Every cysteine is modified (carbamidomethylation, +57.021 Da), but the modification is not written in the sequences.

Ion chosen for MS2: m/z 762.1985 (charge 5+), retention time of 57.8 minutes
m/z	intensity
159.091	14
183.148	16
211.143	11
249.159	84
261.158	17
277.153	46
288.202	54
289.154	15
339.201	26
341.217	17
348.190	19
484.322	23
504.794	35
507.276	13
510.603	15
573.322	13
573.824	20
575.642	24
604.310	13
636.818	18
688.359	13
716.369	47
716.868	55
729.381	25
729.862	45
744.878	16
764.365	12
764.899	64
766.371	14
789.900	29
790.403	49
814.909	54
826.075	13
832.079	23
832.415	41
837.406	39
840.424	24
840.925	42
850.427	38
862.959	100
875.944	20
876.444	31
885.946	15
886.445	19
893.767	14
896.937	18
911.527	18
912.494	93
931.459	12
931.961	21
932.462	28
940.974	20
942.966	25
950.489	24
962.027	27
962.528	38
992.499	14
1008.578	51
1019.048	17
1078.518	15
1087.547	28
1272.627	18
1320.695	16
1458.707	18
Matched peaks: {"288.202": "y_2", "766.371": "y_6", "837.406": "y_7", "950.489": "y_8", "1087.547": "y_9", "1272.627": "y_11", "636.818": "y_11++", "1458.707": "y_12", "729.862": "y_12++", "814.909": "y_14++", "850.427": "y_15++", "885.946": "y_16++", "942.966": "y_17++", "992.499": "y_18++", "688.359": "y_32^5", "507.276": "b_4", "604.310": "b_11++", "1320.695": "b_12", "729.381": "b_13++", "764.899": "b_14++", "862.959": "b_16++", "575.642": "b_16+++", "912.494": "b_17++", "962.027": "b_18++", "1019.048": "b_19++", "159.091": "imm W", "886.445": "y_16++ isotope", "962.528": "b_18++ isotope"}
Proposed peptide: VRNHLTGETQALHAPVVVNAAGIWGQHIAEYADLR
Match confidence: 99%
Other possibilities: -
Molecular formula: C169H264N52O49
Calculated mass: 3805.9765 Da
Precursor error: -5.3 ppm
Intensity explained: 48%
Cleavages seen: 19 of 34

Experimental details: Digestion: trypsin. Measured on Orbitrap Fusion Lumos (HCD).